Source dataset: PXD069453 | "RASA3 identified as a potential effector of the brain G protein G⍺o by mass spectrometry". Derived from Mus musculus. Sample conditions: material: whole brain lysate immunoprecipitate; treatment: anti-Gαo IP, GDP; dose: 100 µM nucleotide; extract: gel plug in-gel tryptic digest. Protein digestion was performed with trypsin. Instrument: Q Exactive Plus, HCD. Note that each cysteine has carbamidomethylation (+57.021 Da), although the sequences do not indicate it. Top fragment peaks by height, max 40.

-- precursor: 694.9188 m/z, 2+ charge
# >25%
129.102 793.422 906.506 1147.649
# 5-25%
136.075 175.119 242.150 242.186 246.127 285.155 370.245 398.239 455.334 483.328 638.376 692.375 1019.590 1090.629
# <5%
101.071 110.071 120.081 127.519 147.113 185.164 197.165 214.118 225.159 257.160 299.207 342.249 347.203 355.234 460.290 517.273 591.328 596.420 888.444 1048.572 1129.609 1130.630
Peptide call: LKGAILTTMLATR
Reliability: 0.99
PTMs: none
Monoisotopic mass: 1387.8221 Da
Explained intensity: 63%
Observed mass: 1387.823 Da
Labelled peaks:
y1	175.12
b2-NH3	225.16
internal-GAI	242.15
b2	242.19
internal-KGA	257.16
b3	299.21
a4	342.25
y3	347.20
internal-GAIL	355.23
b4	370.25
a5	455.33
y4	460.29
b5	483.33
y5	591.33
y12++	638.38
y6	692.38
y7	793.42
y8	906.51
y9	1019.59
y10	1090.63
y11-NH3	1130.63
y11	1147.65